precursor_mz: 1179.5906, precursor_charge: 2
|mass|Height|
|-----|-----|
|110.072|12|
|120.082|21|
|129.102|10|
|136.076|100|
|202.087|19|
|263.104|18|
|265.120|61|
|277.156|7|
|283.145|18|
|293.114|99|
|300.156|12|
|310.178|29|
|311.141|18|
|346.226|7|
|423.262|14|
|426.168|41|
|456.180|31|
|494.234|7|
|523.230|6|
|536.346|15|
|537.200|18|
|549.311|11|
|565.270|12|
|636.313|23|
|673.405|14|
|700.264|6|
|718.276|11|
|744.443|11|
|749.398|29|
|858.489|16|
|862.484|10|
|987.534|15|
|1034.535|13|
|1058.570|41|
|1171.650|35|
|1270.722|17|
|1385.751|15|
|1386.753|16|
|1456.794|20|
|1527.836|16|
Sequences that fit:
  YEYFDLAADVLAENAHLIYK - firm
Modifications: none
Molecular formula: C111H160N24O33
Explained intensity: 83%
Cleavages seen: 16 of 19
From protein: Intraflagellar transport protein 70B (IFT70B, Q8N4P2)
Residues: 333-352
Organism: Homo sapiens
Measured neutral mass: 2357.167 Da
Ions assigned:
mz,ion
136.076,imm(Y)
293.114,b2
265.120,a2
426.168,internal YFD
1058.570,y9
1171.650,y10
456.180,b3
310.178,y2
120.082,imm(F)
1456.794,y13
283.145,internal YF-CO
263.104,internal FD
311.141,internal YF
1270.722,y11
858.489,y7
1386.753,y12 M+1
1527.836,y14
1385.751,y12
536.346,y4
987.534,y8
423.262,y3
673.405,y5
110.072,imm(H)
300.156,internal DLA
718.276,b5
744.443,y6
129.102,y1-H2O
277.156,internal IY
700.264,b5-H2O

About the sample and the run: Sample source (organism): Homo sapiens. The digestion used trypsin. For these spectra the fragmentation method was HCD.